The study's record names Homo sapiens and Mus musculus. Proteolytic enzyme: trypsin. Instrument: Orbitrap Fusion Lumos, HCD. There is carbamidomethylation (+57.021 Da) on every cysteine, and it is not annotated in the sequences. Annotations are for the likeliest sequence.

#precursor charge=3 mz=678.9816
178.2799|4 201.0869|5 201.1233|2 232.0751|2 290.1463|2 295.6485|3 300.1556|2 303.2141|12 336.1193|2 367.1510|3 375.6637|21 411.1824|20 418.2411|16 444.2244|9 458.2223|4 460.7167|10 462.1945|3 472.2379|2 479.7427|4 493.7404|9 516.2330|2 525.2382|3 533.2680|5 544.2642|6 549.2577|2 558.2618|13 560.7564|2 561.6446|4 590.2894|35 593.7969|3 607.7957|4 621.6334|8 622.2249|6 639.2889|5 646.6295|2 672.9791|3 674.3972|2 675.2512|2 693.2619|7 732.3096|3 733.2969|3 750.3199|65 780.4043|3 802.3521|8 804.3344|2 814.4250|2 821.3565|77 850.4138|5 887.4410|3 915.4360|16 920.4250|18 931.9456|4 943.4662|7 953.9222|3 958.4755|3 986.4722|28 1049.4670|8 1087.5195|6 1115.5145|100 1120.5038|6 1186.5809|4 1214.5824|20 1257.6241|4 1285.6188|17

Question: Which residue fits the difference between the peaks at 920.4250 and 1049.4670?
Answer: Gap of 129.0420 observed, consistent with residue mass 129.0426 for glutamate (E).

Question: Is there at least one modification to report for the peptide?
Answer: No, none.

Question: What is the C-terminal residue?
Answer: Residue: lysine (K).

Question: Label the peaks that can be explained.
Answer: {"303.2141": "y2", "418.2411": "y3", "533.2680": "y4", "590.2894": "y5", "295.6485": "y5^2", "750.3199": "y6", "375.6637": "y6^2", "821.3565": "y7", "411.1824": "y7^2", "920.4250": "y8", "460.7167": "y8^2", "1049.4670": "y9", "525.2382": "y9^2", "1120.5038": "y10", "560.7564": "y10^2", "850.4138": "y14^2", "931.9456": "y15^2", "621.6334": "y15^3", "336.1193": "b3", "639.2889": "b5", "802.3521": "b6", "915.4360": "b7", "458.2223": "b7^2", "986.4722": "b8", "493.7404": "b8^2", "1115.5145": "b9", "558.2618": "b9^2", "1214.5824": "b10", "607.7957": "b10^2", "1285.6188": "b11", "732.3096": "y6-H2O", "733.2969": "y6-NH3", "367.1510": "y6-NH3^2", "804.3344": "y7-NH3", "549.2577": "b9-H2O^2", "887.4410": "a7", "958.4755": "a8", "1087.5195": "a9", "1257.6241": "a11", "672.9791": "precursor-H2O^3", "201.0869": "int(AE)", "232.0751": "int(AC)", "300.1556": "int(AEV)"}

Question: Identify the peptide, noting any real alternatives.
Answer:
- GDYFRYLAEVACGDDRK, very strong, 99%